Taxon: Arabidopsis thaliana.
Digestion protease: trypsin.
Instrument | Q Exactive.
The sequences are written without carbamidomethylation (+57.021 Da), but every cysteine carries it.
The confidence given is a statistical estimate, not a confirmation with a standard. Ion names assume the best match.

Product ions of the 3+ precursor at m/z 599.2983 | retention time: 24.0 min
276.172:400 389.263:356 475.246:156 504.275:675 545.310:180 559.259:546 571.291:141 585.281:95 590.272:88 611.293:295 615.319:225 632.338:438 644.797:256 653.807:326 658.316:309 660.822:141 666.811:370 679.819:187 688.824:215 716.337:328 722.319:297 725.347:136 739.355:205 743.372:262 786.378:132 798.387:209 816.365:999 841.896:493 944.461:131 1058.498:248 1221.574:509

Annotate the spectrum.
475.246  y3 +YHR
590.272  y4 +D
816.365  y6 +PE
944.461  y7 +K
1058.498  y8 +N
1221.574  y9 +Y
611.293  y9^2
660.822  y10^2 +V
798.387  y12^2 +FQ
841.896  y13^2 +S
716.337  y11-17^2

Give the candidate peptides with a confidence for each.
ISFQVYNKPEDYHR
Probability: 99%
Lower-ranked matches: none

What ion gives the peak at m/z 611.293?
m/z 611.293 corresponds to y9^2, i.e. the last 9 residues (YNKPEDYHR), charge 2+.

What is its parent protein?
Probable L-cysteine desulfhydrase, chloroplastic (CpNIFS3, Q3E6S9), residues 442 to 455 (shared; other genes: 2).